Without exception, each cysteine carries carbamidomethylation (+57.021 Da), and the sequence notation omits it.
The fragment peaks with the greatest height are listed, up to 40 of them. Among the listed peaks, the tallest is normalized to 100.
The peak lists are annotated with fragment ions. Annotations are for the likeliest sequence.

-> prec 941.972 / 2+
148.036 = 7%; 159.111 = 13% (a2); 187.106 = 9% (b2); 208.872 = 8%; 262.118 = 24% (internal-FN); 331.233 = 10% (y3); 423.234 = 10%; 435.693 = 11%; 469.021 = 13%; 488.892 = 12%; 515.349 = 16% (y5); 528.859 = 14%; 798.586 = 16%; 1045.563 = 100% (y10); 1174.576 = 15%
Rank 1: SVFNNFEPSNTMALIAK
Estimated confidence: 0.90
Modified residues: none
Theoretical neutral mass: 1881.9295 Da
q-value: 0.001
Protein: Protein NNF2 (NNF2, P53253)
Taxon: Saccharomyces cerevisiae
Residues whose order the peaks leave open: S1-V2, F3-E7, P8-M12, A13-L14, I15-K17

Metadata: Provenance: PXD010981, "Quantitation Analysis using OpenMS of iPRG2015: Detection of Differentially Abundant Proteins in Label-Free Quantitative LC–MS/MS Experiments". Sample species: Saccharomyces cerevisiae. Benchmark study testing how statistical analysis affects the detection of differentially abundant proteins in label-free LC-MS/MS. Four samples with a constant yeast tryptic digest background were spiked with six proteins at different known amounts, and each sample was analysed in three acquisitions. This project holds the OpenMS analysis exported to mzTab. Sample conditions: strain: S288c (ATCC 204508); material: tryptic digest of whole cells with spiked-in protein digests; spike-in mixture: sample 1. The peptides result from digestion with trypsin. Instrument: Q Exactive; fragmentation: HCD.